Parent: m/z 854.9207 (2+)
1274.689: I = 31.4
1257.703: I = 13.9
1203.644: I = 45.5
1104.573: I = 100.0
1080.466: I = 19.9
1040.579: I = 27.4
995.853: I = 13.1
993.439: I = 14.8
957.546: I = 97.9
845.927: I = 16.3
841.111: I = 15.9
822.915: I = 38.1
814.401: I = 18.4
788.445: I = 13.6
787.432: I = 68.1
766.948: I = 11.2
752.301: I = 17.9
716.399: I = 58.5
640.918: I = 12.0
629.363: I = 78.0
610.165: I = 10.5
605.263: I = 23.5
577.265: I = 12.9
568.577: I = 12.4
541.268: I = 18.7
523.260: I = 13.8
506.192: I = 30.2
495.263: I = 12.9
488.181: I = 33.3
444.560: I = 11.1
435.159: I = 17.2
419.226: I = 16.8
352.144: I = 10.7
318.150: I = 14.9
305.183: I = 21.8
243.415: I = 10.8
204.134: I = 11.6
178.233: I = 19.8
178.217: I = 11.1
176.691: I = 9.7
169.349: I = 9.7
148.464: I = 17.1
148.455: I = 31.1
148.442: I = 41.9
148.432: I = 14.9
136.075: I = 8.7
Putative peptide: TADM(ox)AVM(ox)GLASPLNTGK, very high
Chemical formula: C70H121N19O26S2; Theoretical neutral mass: 1707.8172 Da; Precursor error: +5.7 ppm; Cleavages seen: 10 of 16; Residues the ladder does not order: T1-M4, G8-L9, P12-L13, G16-K17
Assignments:
y2+	204.134
y3+	305.183
int M(ox)AV	318.150
y4+	419.226
b4+	435.159
b5-H2O+	488.181
b5+	506.192
a6+	577.265
b6+	605.263
y6+	629.363
y7+	716.399
b7+	752.301
y8+	787.432
parent-CH4SO++	822.915
y10+	957.546
b10+	993.439
y11-CH4SO+	1040.579
b11+	1080.466
y11+	1104.573
y12+	1203.644
y13+	1274.689

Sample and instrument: The proteins were cleaved with trypsin. Precursors were fragmented using HCD; instrument: Orbitrap Fusion Lumos.